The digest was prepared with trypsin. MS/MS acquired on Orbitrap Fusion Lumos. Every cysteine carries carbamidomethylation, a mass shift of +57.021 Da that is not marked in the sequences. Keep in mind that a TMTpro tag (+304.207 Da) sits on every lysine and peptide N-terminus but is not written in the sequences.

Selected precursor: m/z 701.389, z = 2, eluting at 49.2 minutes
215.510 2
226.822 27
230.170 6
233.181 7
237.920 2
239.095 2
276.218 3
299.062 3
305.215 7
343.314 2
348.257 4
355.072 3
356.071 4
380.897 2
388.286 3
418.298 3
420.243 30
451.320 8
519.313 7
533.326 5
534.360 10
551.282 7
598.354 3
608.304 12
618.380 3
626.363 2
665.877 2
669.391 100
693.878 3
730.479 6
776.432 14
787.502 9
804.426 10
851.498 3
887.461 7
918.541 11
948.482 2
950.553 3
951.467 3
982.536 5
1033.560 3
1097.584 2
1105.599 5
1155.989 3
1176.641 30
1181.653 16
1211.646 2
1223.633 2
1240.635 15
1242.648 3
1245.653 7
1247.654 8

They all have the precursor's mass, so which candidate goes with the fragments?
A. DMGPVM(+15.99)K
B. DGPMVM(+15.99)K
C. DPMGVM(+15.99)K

A fits best.

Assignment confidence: 0.99
Matched peaks:
451.320,y1 +K
598.354,y2 +M(+15.99)
851.498,y5 +GPV
982.536,y6 +M
420.243,b1 +D
551.282,b2 +M
608.304,b3 +G
804.426,b5 +PV
951.467,b6 +M(+15.99)
534.360,y2-CH4SO
730.479,y4-CH4SO
787.502,y5-CH4SO
918.541,y6-CH4SO
887.461,b6-CH4SO
776.432,a5
669.391,parent-CH4SO++
305.215,intact tag